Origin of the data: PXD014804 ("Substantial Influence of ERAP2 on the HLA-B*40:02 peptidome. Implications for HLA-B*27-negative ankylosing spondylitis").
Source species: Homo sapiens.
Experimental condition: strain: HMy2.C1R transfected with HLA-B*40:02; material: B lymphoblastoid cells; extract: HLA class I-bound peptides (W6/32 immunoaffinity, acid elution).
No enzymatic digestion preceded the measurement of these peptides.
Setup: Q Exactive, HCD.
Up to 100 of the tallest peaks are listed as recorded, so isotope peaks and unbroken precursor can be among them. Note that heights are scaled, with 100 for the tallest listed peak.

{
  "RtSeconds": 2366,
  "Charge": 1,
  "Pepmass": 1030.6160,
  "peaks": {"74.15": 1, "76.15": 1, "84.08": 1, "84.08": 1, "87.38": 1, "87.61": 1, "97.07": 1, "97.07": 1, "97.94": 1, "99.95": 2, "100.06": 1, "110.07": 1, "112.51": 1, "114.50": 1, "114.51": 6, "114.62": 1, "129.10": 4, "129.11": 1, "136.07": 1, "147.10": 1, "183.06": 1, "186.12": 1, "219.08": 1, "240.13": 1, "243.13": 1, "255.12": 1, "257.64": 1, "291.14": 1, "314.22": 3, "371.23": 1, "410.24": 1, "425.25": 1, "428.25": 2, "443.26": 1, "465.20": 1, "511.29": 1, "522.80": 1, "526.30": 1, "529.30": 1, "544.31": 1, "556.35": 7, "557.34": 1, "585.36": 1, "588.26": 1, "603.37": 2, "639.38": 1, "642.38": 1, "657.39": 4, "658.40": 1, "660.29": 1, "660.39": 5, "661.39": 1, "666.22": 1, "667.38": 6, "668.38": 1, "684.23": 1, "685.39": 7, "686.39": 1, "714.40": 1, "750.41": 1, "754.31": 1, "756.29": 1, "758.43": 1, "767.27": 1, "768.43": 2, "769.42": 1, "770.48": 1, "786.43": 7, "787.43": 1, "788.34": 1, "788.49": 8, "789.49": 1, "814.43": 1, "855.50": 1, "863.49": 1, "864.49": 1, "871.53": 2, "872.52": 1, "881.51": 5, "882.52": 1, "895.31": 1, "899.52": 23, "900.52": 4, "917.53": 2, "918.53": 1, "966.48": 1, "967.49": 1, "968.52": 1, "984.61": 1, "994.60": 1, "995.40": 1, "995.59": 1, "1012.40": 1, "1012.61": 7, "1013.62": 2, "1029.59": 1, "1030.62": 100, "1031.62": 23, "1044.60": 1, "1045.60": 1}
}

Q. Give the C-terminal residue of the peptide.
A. Leucine or isoleucine, L/I.

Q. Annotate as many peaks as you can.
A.
314.22 int KGK
371.23 b_3
410.24 b_4-H2O
428.25 b_4
443.26 int EKGK
556.35 b_5
557.34 b_5 M+1
585.36 y_5-H2O
603.37 y_5
642.38 y_6-H2O
657.39 a_6
658.40 a_6 M+1
660.39 y_6
661.39 y_6 M+1
667.38 b_6-H2O
668.38 b_6-H2O M+1
685.39 b_6
686.39 b_6 M+1
768.43 b_7-H2O
769.42 b_7-H2O M+1
770.48 y_7-H2O
786.43 b_7
787.43 b_7 M+1
788.49 y_7
789.49 y_7 M+1
871.53 a_8
872.52 a_8 M+1
881.51 b_8-H2O
882.52 b_8-H2O M+1
899.52 b_8
900.52 b_8 M+1
917.53 y_8
918.53 y_8 M+1
1012.61 precursor-H2O
1013.62 precursor-H2O M+1
1030.62 precursor
1031.62 precursor M+1

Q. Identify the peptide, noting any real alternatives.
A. LEKGKETLL
ID confidence: secure